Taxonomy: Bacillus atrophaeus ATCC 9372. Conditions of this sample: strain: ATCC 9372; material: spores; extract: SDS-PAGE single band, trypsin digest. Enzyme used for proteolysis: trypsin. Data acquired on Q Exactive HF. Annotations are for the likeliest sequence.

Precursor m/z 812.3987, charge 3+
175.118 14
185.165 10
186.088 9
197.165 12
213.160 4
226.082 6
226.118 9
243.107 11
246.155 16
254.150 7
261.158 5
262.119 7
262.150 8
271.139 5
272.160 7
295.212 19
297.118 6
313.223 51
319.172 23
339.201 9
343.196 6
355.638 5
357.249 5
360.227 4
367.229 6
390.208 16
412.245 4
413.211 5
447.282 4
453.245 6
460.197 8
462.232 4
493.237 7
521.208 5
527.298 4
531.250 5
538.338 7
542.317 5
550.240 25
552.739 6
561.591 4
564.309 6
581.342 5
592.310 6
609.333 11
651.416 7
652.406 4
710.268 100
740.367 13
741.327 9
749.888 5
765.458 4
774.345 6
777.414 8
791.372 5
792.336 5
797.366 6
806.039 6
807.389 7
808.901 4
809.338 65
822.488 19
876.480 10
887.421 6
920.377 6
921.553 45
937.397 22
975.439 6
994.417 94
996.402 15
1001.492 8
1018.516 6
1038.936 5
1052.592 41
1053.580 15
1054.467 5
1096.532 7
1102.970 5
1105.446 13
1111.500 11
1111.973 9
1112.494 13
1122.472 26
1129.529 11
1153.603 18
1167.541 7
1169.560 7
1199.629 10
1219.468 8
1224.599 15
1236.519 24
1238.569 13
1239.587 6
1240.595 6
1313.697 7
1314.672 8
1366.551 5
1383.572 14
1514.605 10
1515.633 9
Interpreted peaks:
mz,ion
175.12,y1 +R
262.15,y2 +S
319.17,y3 +G
390.21,y4 +A
550.24,y5 +C[Carbamidomethyl]
710.27,y6 +C[Carbamidomethyl]
355.64,y6++
809.34,y7 +V
937.40,y8 +Q
994.42,y9 +G
1122.47,y10 +Q
1236.52,y11 +N
1383.57,y12 +F
313.22,b3 +KAI
538.34,b6 +PGA
651.42,b7 +L
765.46,b8 +N
822.49,b9 +G
921.55,b10 +V
1052.59,b11 +M
1313.70,b13 +FN
749.89,b15++ +QG
920.38,y8-NH3
460.20,y8-H2O++
1105.45,y10-NH3
552.74,y10-H2O++
1366.55,y12-NH3
295.21,b3-H2O
261.16,b6-NH3++
186.09,internal-QG
226.12,internal-PGA
243.11,internal-NQ
262.12,internal-FN
271.14,internal-NGV
339.20,internal-AIPG
413.21,internal-QGQV
453.25,internal-PGALN
Best match: KAIPGALNGVMFNQGQVC[Carbamidomethyl]C[Carbamidomethyl]AGSR (almost certain, 99%)
Formula: C101H167N33O31S3
Monoisotopic mass: 2434.1668 Da
Matched intensity: 61%
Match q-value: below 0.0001
Protein match: Aldehyde dehydrogenase (BATR1942_08325, A0ABM5LXD2)
Protein positions: 283-305
Taxon: Bacillus atrophaeus
Measured neutral mass: 2434.174 Da
Order not fixed by the main ion series: K1-I3, P4-A6